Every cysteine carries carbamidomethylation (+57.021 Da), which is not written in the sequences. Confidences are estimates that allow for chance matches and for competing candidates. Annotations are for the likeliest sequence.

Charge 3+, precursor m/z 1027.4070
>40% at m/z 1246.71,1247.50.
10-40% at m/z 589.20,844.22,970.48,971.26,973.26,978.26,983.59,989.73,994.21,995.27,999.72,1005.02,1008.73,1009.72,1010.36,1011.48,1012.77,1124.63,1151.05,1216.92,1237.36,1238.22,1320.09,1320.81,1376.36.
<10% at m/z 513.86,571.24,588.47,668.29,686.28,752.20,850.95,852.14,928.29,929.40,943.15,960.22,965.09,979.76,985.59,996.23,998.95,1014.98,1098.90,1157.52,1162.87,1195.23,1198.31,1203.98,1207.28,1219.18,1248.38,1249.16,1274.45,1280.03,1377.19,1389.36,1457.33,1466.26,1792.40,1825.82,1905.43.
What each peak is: y4 571.24 | y5 668.29 | y7 929.40 | y8²⁺ 513.86 | y21²⁺ 1246.71 | y22²⁺ 1320.09 | y23²⁺ 1376.36 | b5 589.20 | b9 985.59 | b17²⁺ 970.48 | b21²⁺ 1207.28 | y8-H3PO4 928.29 | y17-H3PO4²⁺ 999.72
Peptide matches:
1. AWALFPPSDDYDDTDDDDPFNPQES[Phospho]K 0.65
2. AWALFPPSDDY[Phospho]DDTDDDDPFNPQESK 0.10
3. AWALFPPS[Phospho]DDYDDTDDDDPFNPQESK 0.05
Positional isomers that this scan does not fully resolve.
Source protein: Protein tweety homolog 1 (Ttyh1, Q9D3A9) | Protein positions: 416-441 | Measured neutral mass: 3079.199 Da

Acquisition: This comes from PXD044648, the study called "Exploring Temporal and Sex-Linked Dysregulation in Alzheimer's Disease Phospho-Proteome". The sample is from Mus musculus. Global hippocampal phosphoproteome profiling of the 5XFAD familial Alzheimer's disease mouse model versus wild-type mice across three ages (three, six and nine months) with equal numbers of males and females. These runs belong to the nine-month time point. Conditions of this sample: material: hippocampus; time: 9 months of age; extract: TiO2-enriched phosphopeptides. The sample was digested using trypsin. Mass spectrometer LTQ Orbitrap Elite, fragmentation CID. The fragment scans are low resolution (about ±0.5 m/z).